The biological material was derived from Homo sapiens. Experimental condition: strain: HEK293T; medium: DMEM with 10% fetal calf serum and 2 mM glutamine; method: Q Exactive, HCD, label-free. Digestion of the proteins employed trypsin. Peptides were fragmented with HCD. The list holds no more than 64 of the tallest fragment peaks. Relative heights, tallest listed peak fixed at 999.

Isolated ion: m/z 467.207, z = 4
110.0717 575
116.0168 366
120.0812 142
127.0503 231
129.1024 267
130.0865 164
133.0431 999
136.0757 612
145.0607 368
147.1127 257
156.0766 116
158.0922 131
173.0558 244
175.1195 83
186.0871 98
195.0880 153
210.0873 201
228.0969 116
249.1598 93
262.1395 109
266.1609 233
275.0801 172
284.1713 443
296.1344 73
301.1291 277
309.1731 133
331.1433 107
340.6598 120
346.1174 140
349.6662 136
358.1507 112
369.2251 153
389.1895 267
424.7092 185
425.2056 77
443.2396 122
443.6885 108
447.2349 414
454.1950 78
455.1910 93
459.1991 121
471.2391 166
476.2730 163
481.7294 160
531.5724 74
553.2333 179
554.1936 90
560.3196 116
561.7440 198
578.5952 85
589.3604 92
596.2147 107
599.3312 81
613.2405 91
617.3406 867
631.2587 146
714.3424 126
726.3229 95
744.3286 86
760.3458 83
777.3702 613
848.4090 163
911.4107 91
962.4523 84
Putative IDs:
1) DGTGHYLC(+57.02)NAC(+57.02)GLYHK (prob. 0.99)
Modified residues: carbamidomethylation on C8 and carbamidomethylation on C11 | Elemental formula: C79H116N24O25S2 | Monoisotopic mass: 1864.7985 Da | Intensity explained: 73% | Neutral mass: 1864.799 Da | Stretches of unproven order: D1-G2, G4-L7
Ions assigned:
110.0717 → imm. H
129.1024 → y1-H2O
130.0865 → y1-NH3
133.0431 → imm. C(cam)
136.0757 → imm. Y
145.0607 → a2
147.1127 → y1
158.0922 → int NA-CO
173.0558 → b2
186.0871 → int NA
195.0880 → int GH
266.1609 → y2-H2O
275.0801 → int C(+57.02)N
284.1713 → y2
296.1344 → int TGH
301.1291 → int HY
309.1731 → y5^2
331.1433 → int C(+57.02)GL
346.1174 → int C(+57.02)NA
358.1507 → int GHY
389.1895 → y6^2
424.7092 → y7^2
447.2349 → y3
459.1991 → int TGHY
481.7294 → y8^2
531.5724 → y13^3
553.2333 → y9-NH3^2
560.3196 → y4
561.7440 → y9^2
613.2405 → b6-H2O
617.3406 → y5
726.3229 → b7-H2O
744.3286 → b7
760.3458 → y6-NH3
777.3702 → y6
848.4090 → y7
962.4523 → y8